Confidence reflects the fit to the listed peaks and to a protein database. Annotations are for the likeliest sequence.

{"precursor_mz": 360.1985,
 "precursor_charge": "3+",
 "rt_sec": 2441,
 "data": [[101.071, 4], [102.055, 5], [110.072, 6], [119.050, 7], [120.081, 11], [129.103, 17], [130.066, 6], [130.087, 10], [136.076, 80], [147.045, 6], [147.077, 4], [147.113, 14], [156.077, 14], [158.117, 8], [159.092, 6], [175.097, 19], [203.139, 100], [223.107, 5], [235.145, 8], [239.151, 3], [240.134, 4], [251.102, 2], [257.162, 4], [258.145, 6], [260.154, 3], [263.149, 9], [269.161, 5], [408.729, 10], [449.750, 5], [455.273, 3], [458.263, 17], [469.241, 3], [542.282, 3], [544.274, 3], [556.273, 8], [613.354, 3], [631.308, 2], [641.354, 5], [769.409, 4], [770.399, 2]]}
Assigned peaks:
147.113: y1 +K
408.729: y6++
458.263: y7++ +V
129.103: y1-H2O
130.087: y1-NH3
257.162: y2-H2O
258.145: y2-NH3
449.750: y7-NH3++
235.145: a2
455.273: internal VRQA
542.282: internal RQAW
101.071: immonium Q
136.076: immonium Y
159.092: immonium W
Peptide candidates:
- YVRQAWQK (0.90)
Mods: none; Monoisotopic mass: 1077.5720 Da; Mass error: +1.6 ppm; Explained intensity: 42%; Bonds covered: 3 of 7

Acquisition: Taxon: Homo sapiens. Sample conditions: method: Q Exactive, LC-MS/MS. The digest was prepared with trypsin. Ions fragmented via HCD.